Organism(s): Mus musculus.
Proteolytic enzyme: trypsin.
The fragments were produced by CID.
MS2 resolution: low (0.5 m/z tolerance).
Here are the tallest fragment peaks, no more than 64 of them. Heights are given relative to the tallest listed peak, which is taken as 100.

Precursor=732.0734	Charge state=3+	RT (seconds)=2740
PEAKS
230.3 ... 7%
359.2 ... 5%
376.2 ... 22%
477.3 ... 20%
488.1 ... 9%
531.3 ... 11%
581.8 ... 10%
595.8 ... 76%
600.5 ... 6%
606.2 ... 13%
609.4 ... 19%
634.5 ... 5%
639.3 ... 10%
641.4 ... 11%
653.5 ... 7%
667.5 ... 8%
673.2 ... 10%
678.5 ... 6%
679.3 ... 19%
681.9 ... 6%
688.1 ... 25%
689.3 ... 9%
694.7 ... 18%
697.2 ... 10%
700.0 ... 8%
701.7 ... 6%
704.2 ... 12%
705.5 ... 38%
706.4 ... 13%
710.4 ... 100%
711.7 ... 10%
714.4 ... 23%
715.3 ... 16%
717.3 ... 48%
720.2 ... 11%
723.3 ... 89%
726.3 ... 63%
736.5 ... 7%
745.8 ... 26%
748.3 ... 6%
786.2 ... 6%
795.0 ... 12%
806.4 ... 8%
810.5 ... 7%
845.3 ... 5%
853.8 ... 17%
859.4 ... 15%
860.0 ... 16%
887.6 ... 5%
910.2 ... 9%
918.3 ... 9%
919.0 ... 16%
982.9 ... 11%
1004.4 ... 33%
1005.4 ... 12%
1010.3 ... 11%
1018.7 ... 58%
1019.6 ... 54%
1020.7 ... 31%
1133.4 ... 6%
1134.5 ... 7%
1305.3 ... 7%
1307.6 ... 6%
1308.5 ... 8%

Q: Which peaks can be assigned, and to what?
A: 376.2: y1, 477.3: y2, 488.1: b2, 531.3: b5²⁺, 595.8: b6²⁺, 606.2: y3, 694.7: b8²⁺, 704.2: b4, 705.5: y4, 706.4: y4 M+1, 726.3: prec-H2O³⁺, 736.5: b9-H2O²⁺, 745.8: y9²⁺ or b9²⁺, 795.0: b10²⁺, 806.4: y5, 810.5: y10²⁺, 853.8: y11²⁺, 859.4: b11²⁺, 910.2: b12²⁺, 918.3: y12²⁺, 1004.4: y7, 1005.4: y7 M+1, 1133.4: y8

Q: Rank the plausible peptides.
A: (+229.16)-EESEK(+229.16)EPTTVETK(+229.16) [99%]

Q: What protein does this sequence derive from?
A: E3 ubiquitin-protein ligase makorin-1 (Mkrn1, Q9QXP6), residues 198 to 210.

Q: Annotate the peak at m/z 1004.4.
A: Ion: y7. m/z: 1004.4. Corresponds to the last 7 residues (PTTVETK), charge 1+.

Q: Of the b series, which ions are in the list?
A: b2, b4, b5, b6, b8, b10, b11 and b12.

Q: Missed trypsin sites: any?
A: 1 altogether: after K5.